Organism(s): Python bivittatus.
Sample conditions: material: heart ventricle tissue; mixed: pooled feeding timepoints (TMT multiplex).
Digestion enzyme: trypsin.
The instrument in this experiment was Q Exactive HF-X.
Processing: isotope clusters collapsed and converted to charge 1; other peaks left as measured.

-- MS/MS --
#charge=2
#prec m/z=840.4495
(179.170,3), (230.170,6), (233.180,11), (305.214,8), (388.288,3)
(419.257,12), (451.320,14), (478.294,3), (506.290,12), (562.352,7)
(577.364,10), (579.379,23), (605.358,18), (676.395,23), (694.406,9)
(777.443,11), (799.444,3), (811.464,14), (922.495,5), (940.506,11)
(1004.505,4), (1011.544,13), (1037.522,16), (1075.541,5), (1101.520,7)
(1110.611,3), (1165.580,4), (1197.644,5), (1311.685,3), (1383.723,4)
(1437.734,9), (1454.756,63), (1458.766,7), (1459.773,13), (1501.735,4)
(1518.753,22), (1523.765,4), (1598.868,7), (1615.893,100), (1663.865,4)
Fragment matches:
451.320 → y1+ +K(tmtpro)
579.379 → y2+ +Q
694.406 → y3+ +D
1004.505 → y5+ +YM(ox)
1075.541 → y6+ +A
419.257 → b1+ +(tmtpro)-N
506.290 → b2+ +S
605.358 → b3+ +V
676.395 → b4+ +A
1101.520 → b7+ +YM(ox)D
562.352 → y2-NH3+
777.443 → y4-CH4SO+
940.506 → y5-CH4SO+
1011.544 → y6-CH4SO+
1110.611 → y7-CH4SO+
1197.644 → y8-CH4SO+
922.495 → b6-CH4SO+
1037.522 → b7-CH4SO+
1165.580 → b8-CH4SO+
478.294 → a2+
577.364 → a3+
305.214 → whole tag
Rank 1: (tmtpro)-NSVAYM(ox)DQK(tmtpro) [high, 99%]
PTMs: a TMTpro tag on the N-terminus, oxidation on M6 and a TMTpro tag on K9; Precursor mass error: -0.1 ppm; Explained intensity: 44%; Bond coverage: 7 of 8; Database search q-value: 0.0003; From protein: Collagen alpha-1(I) chain (COL1A1, A0A9F2KUT7); Organism: Python bivittatus; Precursor neutral mass: 1678.884 Da; Order taken from the database: Y5-M6